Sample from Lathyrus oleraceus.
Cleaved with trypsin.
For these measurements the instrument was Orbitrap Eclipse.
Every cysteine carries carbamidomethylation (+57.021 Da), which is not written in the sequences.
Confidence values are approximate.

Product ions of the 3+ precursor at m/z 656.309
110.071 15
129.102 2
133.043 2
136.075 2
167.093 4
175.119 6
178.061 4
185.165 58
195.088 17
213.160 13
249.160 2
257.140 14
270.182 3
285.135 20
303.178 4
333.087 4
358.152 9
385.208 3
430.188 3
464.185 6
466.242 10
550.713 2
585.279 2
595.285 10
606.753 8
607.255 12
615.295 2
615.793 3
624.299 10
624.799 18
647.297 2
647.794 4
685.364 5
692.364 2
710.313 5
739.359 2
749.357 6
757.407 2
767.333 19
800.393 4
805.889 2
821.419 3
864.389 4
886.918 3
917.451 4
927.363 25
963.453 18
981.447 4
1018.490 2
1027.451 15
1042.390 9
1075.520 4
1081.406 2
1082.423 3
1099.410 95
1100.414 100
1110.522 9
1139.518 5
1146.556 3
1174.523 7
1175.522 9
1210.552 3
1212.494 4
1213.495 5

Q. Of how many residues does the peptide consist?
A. It contains 17 residues.

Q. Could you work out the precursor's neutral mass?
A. Neutral mass = 3 × (m/z − 1.00728) = 1965.905 Da.

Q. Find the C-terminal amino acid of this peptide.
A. R, arginine.

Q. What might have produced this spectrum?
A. GHYLNATAGTCEEM(+15.99)LKR
Probability correct: 99%

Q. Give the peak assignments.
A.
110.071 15 H immonium
129.102 2 ?
133.043 2 C(cam) immonium
136.075 2 Y immonium
167.093 4 a(2)
175.119 6 y(1)
178.061 4 ?
185.165 58 ?
195.088 17 b(2)
213.160 13 ?
249.160 2 ?
257.140 14 ?
270.182 3 ?
285.135 20 ?
303.178 4 ?
333.087 4 ?
358.152 9 b(3)
385.208 3 ?
430.188 3 ?
464.185 6 ?
466.242 10 ?
550.713 2 ?
585.279 2 b(5)
595.285 10 ?
606.753 8 ?
607.255 12 ?
615.295 2 ?
615.793 3 ?
624.299 10 ?
624.799 18 ?
647.297 2 y(11)-H2O²⁺
647.794 4 y(11)-NH3²⁺
685.364 5 ?
692.364 2 ?
710.313 5 ?
739.359 2 b(7)-H2O
749.357 6 ?
757.407 2 ?
767.333 19 ?
800.393 4 ?
805.889 2 ?
821.419 3 y(6)
864.389 4 ?
886.918 3 y(15)²⁺
917.451 4 y(7)-CH4SO
927.363 25 ?
963.453 18 ?
981.447 4 y(7)
1018.490 2 ?
1027.451 15 ?
1042.390 9 ?
1075.520 4 y(9)-CH4SO
1081.406 2 ?
1082.423 3 ?
1099.410 95 ?
1100.414 100 ?
1110.522 9 ?
1139.518 5 y(9)
1146.556 3 y(10)-CH4SO
1174.523 7 ?
1175.522 9 ?
1210.552 3 y(10)
1212.494 4 ?
1213.495 5 ?
Looks chimeric with: VIGDCGDEYRGA [z=2] - 213.160 b(2), 270.182 b(3), 303.178 y(3), 385.208 b(4), 466.242 y(4), 595.285 y(5), 710.313 y(6), 767.333 y(7), 927.363 y(8), 1042.390 y(9), 1099.410 y(10), 1212.494 y(11)